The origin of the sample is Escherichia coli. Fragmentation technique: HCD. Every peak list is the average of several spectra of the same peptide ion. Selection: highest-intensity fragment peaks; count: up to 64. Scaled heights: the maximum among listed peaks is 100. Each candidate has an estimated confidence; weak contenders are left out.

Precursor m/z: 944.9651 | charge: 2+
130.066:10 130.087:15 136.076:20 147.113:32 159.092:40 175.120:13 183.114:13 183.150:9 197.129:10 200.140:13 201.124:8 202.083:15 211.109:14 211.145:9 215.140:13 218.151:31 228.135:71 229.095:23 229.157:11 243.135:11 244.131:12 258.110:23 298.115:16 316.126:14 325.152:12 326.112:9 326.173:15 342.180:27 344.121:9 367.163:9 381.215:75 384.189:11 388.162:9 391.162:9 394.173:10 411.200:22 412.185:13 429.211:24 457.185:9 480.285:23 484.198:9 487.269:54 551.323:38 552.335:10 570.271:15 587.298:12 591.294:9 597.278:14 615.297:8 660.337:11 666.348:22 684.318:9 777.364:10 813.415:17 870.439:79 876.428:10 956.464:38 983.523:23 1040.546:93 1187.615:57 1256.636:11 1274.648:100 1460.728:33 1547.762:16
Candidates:
  LNNSWSFGLGFDAVYAK (99%)
Theoretical neutral mass: 1887.9155 Da
Share of listed intensity explained: 75%
Assignments:
y1-NH3	130.087
immonium Y	136.076
y1	147.113
immonium W	159.092
a2	200.140
y2-NH3	201.124
internal-NS	202.083
b2-NH3	211.109
y2	218.151
b2	228.135
internal-NN	229.095
internal-NNS-H2O	298.115
internal-NNS	316.126
b3-NH3	325.152
b3	342.180
y3	381.215
internal-NSW	388.162
internal-GFDA	391.162
b4-H2O	411.200
b4-NH3	412.185
b4	429.211
y4	480.285
y5	551.323
y5 isotope	552.335
a5	587.298
b5-H2O	597.278
b5	615.297
y6	666.348
b6-H2O	684.318
y7	813.415
y8	870.439
y9	983.523
y10	1040.546
y11	1187.615
y12-H2O	1256.636
y12	1274.648
y13	1460.728
y14	1547.762